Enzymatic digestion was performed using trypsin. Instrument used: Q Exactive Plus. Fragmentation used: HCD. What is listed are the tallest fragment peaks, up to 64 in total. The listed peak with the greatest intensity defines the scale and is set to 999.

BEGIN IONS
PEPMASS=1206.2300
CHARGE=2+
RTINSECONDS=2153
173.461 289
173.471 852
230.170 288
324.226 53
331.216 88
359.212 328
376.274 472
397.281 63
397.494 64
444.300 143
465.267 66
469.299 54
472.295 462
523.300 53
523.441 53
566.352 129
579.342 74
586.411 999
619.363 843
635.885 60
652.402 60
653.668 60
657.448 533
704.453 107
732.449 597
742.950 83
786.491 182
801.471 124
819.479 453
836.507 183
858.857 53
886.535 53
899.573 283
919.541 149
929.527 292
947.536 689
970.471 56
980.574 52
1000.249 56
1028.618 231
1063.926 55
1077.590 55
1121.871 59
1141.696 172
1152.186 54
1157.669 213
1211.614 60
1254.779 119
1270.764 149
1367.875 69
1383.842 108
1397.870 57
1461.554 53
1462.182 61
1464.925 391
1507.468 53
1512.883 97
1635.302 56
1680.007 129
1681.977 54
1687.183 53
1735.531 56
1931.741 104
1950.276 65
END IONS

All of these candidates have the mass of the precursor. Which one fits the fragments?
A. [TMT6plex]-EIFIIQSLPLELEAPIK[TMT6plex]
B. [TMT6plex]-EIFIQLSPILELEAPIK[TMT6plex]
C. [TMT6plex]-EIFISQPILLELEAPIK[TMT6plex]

Select C ([TMT6plex]-EIFISQPILLELEAPIK[TMT6plex]).

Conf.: secure, 99%
Peak identities:
| m/z | ion |
|---|---|
| 376.274 | y1 +K[TMT6plex] |
| 586.411 | y3 +PI |
| 657.448 | y4 +A |
| 786.491 | y5 +E |
| 899.573 | y6 +L |
| 1028.618 | y7 +E |
| 1141.696 | y8 +L |
| 1254.779 | y9 +L |
| 1367.875 | y10 +I |
| 1464.925 | y11 +P |
| 1680.007 | y13 +SQ |
| 359.212 | b1 +[TMT6plex]-E |
| 472.295 | b2 +I |
| 619.363 | b3 +F |
| 732.449 | b4 +I |
| 819.479 | b5 +S |
| 947.536 | b6 +Q |
| 1157.669 | b8 +PI |
| 1270.764 | b9 +L |
| 1383.842 | b10 +L |
| 1512.883 | b11 +E |
| 801.471 | b5-H2O |
| 929.527 | b6-H2O |
| 331.216 | a1 |
| 444.300 | a2 |
| 704.453 | a4 |
| 919.541 | a6 |
| 324.226 | int. PIL |
| 469.299 | int. ILLE |
| 566.352 | int. PILLE |
| 230.170 | tag ion |